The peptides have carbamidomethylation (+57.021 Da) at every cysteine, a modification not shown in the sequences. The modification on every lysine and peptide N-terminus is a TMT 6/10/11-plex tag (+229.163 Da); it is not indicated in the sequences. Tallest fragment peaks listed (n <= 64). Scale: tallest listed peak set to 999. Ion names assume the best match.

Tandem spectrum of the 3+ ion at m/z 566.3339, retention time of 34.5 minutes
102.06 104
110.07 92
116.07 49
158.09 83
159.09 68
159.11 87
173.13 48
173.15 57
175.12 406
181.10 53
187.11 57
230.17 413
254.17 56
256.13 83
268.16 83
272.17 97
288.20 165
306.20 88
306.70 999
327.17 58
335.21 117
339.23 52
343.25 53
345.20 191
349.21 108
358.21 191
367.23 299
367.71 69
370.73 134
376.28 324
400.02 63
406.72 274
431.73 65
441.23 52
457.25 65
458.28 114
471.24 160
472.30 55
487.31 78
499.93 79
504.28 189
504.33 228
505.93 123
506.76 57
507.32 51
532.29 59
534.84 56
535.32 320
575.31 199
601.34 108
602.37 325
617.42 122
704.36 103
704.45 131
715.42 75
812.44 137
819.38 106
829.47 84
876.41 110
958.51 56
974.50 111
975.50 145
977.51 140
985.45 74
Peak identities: 110.07 Imm-H; 230.17 whole tag; 268.16 b3++; 339.23 a1+; 358.21 b5-H2O++; 367.23 b1+; 376.28 y1+; 431.73 b6-H2O++; 487.31 y2-NH3+; 504.33 y2+; 507.32 a3+; 535.32 b3+; 617.42 y3+; 704.45 y4+
Interpretation: HPAPTM(ox)LSIQK, 99%
Modified residues: oxidation on M6
Chemical formula: C70[13C]8H131N17[15N]2O20S
Calculated mass: 1695.9748 Da
Share of listed intensity explained: 28%
Cleavages seen: 6 of 10
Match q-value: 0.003
Protein match: Transcription elongation regulator 1 (Tcerg1, A0ABK0LU61)
Residues: 600-610
Precursor neutral mass: 1695.980 Da
Residues the ladder does not order: P2-A3, P4-L7

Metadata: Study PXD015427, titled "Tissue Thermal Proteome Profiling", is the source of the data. The specimen is from Rattus norvegicus. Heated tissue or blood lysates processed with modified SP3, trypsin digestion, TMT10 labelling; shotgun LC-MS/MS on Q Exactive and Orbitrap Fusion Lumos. The enzyme used for digestion was trypsin. Fragment ions were generated by HCD.